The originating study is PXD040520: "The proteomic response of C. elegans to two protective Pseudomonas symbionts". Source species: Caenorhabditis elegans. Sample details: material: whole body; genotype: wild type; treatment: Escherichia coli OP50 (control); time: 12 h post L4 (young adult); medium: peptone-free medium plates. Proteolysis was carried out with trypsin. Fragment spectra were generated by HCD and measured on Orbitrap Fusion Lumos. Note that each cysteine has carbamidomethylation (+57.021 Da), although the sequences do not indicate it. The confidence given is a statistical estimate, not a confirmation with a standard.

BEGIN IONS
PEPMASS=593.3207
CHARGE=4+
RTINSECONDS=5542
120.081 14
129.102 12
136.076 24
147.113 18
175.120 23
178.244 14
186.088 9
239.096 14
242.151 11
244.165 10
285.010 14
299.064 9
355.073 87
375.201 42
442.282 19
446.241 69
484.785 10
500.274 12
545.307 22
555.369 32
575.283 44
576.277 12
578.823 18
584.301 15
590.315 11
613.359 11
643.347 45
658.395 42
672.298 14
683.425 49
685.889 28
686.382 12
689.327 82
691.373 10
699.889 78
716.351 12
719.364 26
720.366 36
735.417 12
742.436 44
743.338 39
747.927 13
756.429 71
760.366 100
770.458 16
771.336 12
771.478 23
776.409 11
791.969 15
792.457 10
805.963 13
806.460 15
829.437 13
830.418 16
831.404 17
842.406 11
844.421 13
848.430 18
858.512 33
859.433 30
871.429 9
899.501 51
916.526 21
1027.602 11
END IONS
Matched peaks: y1 175.120, y3 375.201, y4 446.241, y5 575.283, y6 689.327, y7 760.366, y8 859.433, b4 442.282, b5 555.369, b6 683.425, b7 770.458, b8 899.501, b9 1027.602, b10^2 578.823, b11^2 643.347, b12^2 699.889, b13^2 756.429, b14^2 805.963, y6-NH3 672.298, y7-NH3 743.338, y8-NH3 842.406, b12-NH3^2 691.373, b13-NH3^2 747.927, internal AN 186.088, internal LQ 242.151, internal KEEL 500.274, b14^2+i 806.460
Suggested sequence: RATLLQSEKEELLVANEAAER (0.99)
PTMs: none
Calculated mass: 2369.2551 Da
Share of listed intensity explained: 56%
Bond coverage: 16 of 20
Protein: Myosin-4 (unc-54, P02566)
Residues: 1686-1706